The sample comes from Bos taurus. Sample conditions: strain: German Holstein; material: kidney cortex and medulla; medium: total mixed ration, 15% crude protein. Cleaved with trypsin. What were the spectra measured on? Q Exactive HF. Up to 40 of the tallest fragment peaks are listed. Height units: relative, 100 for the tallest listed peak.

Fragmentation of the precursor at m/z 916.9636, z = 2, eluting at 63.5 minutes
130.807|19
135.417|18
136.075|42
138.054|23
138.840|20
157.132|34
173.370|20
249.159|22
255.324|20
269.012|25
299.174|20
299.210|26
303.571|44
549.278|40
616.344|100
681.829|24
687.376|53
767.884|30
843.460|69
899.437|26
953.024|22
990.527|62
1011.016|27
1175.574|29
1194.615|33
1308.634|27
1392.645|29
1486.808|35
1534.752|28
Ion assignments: 157.132 is a(2) | 299.174 is b(3) | 616.344 is y(6) | 687.376 is y(7) | 767.884 is y(15)++ | 843.460 is y(9) | 990.527 is y(10) | 1194.615 is y(12) | 1534.752 is y(15)
Putative peptide: AINPENGFFGVAPGTSVR, probability 0.90
Modified residues: none | Chemical formula: C82H125N23O25 | Backbone bonds with an ion: 6 of 17 | Observed mass: 1831.913 Da | Residues whose order the peaks leave open: A1-N3, P4-N6, G7-F8, G10-V11, P13-R18